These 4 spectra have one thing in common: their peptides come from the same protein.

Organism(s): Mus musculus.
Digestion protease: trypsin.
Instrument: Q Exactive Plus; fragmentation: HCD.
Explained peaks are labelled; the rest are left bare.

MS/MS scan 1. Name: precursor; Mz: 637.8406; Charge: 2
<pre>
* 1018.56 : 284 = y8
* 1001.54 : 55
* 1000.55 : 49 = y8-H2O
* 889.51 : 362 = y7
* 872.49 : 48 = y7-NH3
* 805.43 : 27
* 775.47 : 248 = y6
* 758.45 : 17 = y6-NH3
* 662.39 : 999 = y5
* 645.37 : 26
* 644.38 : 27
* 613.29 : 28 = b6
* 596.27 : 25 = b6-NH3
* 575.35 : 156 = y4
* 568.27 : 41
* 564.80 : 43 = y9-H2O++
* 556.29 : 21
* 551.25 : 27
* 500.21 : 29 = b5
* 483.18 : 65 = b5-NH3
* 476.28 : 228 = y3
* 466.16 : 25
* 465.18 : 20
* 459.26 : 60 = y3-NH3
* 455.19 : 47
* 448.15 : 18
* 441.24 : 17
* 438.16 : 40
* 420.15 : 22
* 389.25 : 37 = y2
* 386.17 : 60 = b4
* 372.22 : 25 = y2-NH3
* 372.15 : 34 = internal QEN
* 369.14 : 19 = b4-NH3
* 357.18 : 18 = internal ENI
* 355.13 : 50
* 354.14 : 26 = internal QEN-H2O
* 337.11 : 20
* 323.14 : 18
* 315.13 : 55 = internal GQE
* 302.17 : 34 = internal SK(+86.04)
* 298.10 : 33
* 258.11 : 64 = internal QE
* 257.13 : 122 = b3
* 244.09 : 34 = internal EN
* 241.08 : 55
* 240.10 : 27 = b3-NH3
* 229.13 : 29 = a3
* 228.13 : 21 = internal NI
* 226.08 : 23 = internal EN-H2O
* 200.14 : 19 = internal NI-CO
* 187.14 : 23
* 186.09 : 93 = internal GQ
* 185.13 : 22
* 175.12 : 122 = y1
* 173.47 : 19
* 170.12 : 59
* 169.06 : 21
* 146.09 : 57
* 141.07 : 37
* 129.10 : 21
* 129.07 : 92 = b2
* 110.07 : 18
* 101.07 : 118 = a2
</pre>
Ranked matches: {"AGQENISVSK(+86.04)R": "90%"}

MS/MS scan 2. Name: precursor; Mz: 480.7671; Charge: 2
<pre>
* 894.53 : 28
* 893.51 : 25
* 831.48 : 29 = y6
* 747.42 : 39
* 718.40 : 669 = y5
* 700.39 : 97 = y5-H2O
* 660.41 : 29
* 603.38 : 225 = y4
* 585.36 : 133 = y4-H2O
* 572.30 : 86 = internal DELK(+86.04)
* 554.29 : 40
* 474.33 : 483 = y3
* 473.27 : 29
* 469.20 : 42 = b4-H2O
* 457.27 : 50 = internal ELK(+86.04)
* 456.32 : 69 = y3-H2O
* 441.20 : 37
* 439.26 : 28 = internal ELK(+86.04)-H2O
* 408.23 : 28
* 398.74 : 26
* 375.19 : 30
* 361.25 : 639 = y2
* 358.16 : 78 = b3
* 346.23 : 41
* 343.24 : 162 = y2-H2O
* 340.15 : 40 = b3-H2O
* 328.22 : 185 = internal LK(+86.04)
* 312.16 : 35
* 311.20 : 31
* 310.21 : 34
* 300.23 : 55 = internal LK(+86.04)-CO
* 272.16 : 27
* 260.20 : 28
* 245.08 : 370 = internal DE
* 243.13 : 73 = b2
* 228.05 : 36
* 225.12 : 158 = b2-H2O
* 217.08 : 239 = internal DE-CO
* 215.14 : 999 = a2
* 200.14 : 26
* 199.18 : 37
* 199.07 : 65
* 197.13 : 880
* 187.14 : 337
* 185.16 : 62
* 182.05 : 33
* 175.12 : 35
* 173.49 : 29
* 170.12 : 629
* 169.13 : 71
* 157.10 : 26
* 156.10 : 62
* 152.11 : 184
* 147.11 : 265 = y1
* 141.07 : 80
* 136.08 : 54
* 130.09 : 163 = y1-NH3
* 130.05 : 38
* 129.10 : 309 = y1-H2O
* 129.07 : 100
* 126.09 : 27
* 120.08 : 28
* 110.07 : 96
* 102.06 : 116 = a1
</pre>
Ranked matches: {"ELDELK(+86.04)K": "90%"}

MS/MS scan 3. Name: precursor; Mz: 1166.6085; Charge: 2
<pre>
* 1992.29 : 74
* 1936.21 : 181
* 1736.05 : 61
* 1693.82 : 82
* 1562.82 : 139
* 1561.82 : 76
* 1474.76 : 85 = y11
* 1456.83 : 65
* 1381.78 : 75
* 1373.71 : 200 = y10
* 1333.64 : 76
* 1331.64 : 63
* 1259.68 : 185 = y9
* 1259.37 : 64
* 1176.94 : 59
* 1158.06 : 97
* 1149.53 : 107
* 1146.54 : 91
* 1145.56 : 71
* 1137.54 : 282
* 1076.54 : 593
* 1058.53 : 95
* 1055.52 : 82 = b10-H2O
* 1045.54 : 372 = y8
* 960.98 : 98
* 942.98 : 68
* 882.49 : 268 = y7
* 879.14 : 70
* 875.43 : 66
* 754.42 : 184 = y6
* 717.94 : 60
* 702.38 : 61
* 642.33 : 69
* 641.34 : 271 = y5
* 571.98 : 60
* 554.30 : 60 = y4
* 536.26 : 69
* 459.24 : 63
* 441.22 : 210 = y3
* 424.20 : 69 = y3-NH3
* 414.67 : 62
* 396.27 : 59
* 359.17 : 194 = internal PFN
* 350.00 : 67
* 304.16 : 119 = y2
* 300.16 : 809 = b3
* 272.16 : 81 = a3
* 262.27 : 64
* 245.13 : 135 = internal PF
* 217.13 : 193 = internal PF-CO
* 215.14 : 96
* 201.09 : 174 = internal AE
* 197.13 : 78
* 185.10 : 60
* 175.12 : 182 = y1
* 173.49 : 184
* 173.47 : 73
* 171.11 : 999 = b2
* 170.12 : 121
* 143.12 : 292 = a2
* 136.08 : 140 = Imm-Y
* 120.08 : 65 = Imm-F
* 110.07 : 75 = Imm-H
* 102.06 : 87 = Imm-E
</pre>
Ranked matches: {"VAEIPFNSTNK(+86.04)YQLSIHER": "90%"}

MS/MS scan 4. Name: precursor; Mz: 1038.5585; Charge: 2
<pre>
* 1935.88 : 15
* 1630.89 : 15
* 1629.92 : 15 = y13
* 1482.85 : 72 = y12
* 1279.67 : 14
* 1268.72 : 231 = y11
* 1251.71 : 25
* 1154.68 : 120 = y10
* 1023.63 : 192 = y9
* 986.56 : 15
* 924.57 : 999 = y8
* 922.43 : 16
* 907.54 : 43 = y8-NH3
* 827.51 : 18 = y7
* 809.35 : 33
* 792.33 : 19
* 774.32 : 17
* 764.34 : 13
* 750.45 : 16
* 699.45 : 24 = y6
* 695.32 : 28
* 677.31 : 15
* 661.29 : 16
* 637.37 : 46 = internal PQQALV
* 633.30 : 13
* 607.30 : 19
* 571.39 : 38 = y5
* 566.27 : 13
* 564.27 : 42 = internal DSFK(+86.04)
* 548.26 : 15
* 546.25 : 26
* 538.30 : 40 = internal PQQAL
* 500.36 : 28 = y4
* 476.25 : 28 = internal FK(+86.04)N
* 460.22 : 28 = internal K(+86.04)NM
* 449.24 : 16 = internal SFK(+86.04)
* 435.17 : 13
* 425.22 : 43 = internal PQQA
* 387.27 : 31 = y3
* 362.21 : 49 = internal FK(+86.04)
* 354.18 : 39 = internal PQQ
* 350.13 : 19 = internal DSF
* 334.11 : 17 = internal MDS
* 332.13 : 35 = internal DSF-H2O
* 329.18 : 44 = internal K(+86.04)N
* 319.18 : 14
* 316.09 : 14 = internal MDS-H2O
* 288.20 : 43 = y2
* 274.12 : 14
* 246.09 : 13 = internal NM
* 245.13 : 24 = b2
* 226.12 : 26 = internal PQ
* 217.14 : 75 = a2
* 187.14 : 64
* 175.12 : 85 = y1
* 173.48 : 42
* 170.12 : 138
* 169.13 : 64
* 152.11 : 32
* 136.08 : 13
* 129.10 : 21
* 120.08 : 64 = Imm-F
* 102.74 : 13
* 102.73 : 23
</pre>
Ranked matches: {"IMDSFK(+86.04)NMVPQQALVIR": "90%"}

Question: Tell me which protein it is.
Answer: Sodium/potassium-transporting ATPase subunit alpha-2 (Atp1a2, Q6PIE5).

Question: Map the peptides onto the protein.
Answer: ELDELKK (29-35), IMDSFKNMVPQQALVIR (155-171), AGQENISVSKR (433-443), VAEIPFNSTNKYQLSIHER (475-493).

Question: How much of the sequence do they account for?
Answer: A total of 54 of 1020 residues (5%).